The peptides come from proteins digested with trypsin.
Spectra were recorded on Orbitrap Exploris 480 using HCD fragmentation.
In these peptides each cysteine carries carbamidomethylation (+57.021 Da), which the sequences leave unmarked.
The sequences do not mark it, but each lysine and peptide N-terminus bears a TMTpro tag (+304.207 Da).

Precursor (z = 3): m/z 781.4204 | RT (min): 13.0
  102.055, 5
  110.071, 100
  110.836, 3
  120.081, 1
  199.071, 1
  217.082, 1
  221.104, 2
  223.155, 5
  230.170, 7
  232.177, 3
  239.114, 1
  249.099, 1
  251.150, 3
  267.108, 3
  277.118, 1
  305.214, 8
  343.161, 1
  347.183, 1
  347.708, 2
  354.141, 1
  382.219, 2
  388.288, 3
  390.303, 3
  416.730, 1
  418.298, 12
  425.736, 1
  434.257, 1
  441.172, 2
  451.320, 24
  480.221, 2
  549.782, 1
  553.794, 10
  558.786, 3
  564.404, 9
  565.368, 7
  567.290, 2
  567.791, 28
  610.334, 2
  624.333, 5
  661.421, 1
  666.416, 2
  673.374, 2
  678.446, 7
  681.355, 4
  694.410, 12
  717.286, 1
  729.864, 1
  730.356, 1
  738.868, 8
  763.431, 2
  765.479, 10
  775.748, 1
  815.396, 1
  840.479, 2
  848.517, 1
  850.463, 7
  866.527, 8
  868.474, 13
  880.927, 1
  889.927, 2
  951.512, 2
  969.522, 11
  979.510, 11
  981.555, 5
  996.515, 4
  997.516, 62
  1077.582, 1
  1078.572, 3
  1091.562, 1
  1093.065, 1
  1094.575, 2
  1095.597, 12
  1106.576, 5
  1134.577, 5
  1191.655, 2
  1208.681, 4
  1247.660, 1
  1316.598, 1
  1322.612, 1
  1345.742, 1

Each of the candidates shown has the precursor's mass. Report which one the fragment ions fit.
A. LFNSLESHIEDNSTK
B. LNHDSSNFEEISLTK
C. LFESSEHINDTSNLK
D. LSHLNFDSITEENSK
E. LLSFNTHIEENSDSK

LFESSEHINDTSNLK (C).

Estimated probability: 0.99
Peak assignments:
110.07: immonium H
997.52: b6
567.79: b7(2+)
451.32: y1
868.47: b5
418.30: b1
694.41: b3
1095.60: y7
969.52: a6
979.51: b6-H2O
765.48: y4
564.40: y2
305.21: tag ion
866.53: y5
738.87: b10(2+)
678.45: y3
565.37: b2
850.46: b5-H2O
102.06: immonium E
1134.58: b7
1106.58: a7
981.56: y6
223.16: internal-HI-CO
624.33: b8(2+)
1208.68: y8
681.36: b9(2+)
558.79: b7-H2O(2+)
1078.57: y7-NH3
390.30: a1
251.15: internal-HI
267.11: internal-EH
763.43: b4-H2O
840.48: a5
480.22: internal-HIND
889.93: b13(2+)
441.17: internal-SSEH
673.37: y9(2+)
1191.66: y8-NH3
666.42: a3
217.08: internal-ES
775.75: prec-NH3(3+)
729.86: b10-H2O(2+)
120.08: immonium F
199.07: internal-ES-H2O
354.14: internal-SEH
1077.58: y7-H2O
880.93: b13-H2O(2+)
249.10: internal-EH-H2O
277.12: internal-FE
730.36: b10-NH3(2+)
661.42: y3-NH3
1247.66: b8
343.16: internal-IND
1345.74: y9
239.11: internal-EH-CO
848.52: y5-H2O